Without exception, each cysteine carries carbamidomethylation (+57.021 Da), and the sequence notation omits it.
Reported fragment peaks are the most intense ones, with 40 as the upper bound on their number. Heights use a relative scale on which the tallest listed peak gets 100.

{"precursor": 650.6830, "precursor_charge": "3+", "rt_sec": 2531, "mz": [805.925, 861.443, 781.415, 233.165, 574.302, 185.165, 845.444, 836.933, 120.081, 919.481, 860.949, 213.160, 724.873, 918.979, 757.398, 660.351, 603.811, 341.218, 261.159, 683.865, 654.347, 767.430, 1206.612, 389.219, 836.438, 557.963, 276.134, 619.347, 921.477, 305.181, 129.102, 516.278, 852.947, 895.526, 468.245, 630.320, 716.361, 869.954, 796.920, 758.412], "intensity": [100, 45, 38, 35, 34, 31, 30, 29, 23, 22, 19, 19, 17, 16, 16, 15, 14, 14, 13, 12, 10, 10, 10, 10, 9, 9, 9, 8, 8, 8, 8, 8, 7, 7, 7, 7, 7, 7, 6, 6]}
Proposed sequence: IFQLEIGEVYKNPNASK 99%
Mods: none
What each peak is:
y3	305.181
y5	516.278
y6	630.320
y7	758.412
y8	921.477
y11	1206.612
y11++	603.811
y12++	660.351
y13++	724.873
y14++	781.415
y15++	845.444
y16++	918.979
b2	261.159
b3	389.219
y1-H2O	129.102
y13-NH3++	716.361
y15-H2O++	836.438
y15-NH3++	836.933
a2	233.165
int FQ	276.134
imm F	120.081
y16++ 13C	919.481
Probable second peptide in the scan: LVQPFEDNIKISVYTGK/3 at m/z 651.02, with b2 213.160, b3 341.218, y4 468.245, y6 654.347, y7 767.430, y8 895.526

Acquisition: Conditions of this sample: run type: standard. Ions fragmented via HCD. Origin: chemical peptide synthesis.